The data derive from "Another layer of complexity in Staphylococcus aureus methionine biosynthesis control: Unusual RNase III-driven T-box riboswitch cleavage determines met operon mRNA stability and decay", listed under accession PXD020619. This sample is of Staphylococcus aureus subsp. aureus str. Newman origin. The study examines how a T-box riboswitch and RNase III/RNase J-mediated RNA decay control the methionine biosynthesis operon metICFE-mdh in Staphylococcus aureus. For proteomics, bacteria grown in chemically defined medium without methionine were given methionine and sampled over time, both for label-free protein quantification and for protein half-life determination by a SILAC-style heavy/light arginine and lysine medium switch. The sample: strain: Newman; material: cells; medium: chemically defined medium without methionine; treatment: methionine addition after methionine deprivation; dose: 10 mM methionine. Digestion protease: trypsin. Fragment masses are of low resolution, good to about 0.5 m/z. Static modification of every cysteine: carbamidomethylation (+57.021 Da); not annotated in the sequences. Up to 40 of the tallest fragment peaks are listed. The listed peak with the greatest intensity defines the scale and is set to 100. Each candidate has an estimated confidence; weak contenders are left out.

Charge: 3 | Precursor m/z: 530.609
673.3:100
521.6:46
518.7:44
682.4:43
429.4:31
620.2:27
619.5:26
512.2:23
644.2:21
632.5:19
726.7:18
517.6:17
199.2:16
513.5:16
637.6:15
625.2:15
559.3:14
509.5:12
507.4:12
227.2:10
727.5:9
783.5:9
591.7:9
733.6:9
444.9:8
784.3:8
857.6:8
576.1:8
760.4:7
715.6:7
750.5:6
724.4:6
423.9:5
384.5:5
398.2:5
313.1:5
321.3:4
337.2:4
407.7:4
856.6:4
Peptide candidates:
  LIYIETPSNPCFK[Label:13C(6)15N(2)] | 0.99
Mods: a heavy SILAC label on K13 | Formula: C67[13C]6H112N14[15N]2O21S | Calculated monoisotopic mass: 1588.8051 Da | Backbone bonds with an ion: 6 of 12 | Taxon: Staphylococcus aureus | Measured neutral mass: 1588.805 Da
Matched peaks:
y5+	673.3
y11++	682.4
y7++	429.4
b5+	632.5
a2+	199.2
y4+	559.3
b9-H2O++	507.4
b2+	227.2
b6+	733.6
y6+	760.4
y5++	337.2